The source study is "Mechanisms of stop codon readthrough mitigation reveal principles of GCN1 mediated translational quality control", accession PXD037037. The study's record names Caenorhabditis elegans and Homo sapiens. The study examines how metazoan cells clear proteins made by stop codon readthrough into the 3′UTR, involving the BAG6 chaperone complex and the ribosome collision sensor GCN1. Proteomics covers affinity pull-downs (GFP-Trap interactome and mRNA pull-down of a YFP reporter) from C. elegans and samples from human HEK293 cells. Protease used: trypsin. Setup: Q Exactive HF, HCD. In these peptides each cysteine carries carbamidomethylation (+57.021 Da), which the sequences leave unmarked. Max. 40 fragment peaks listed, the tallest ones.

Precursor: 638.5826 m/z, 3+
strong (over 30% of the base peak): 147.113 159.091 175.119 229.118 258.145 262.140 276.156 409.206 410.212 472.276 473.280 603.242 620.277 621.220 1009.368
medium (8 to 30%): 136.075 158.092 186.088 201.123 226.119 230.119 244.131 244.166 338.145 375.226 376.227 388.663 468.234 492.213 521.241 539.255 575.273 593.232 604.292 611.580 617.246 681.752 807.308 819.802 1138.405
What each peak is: none made
Suggested sequence: unknown